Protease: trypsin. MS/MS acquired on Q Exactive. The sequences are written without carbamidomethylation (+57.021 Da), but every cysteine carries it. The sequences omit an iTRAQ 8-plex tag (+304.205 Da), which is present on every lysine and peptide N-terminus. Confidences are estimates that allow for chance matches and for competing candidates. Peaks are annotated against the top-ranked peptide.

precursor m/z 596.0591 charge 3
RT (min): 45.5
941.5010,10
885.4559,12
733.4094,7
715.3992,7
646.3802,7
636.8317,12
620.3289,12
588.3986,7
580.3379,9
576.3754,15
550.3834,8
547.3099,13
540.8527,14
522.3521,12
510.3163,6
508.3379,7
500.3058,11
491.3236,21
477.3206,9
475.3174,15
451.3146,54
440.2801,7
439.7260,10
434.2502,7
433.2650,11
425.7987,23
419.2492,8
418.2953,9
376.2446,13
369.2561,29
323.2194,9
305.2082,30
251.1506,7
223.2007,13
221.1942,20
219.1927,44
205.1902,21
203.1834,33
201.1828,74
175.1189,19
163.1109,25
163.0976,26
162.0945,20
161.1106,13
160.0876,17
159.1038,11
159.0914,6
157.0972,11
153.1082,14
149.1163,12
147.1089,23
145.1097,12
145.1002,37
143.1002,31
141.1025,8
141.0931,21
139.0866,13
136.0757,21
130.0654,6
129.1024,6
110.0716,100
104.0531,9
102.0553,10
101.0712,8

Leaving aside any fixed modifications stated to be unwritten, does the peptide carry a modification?
Modifications to report: none.

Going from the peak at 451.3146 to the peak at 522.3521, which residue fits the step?
The spacing of 71.0375 matches alanine (A), whose residue mass is 71.0371.

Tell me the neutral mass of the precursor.
1785.155 Da, which is the difference m/z − 1.00728 multiplied by 3.

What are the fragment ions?
451.31 is y1 | 522.35 is y2 | 369.26 is b1²⁺ | 425.80 is b2²⁺ | 491.32 is b3²⁺ | 540.85 is b4²⁺ | 576.38 is b5²⁺ | 104.05 is imm. M | 305.21 is intact tag

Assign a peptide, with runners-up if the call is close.
KLMVALAK
Certainty: 0.99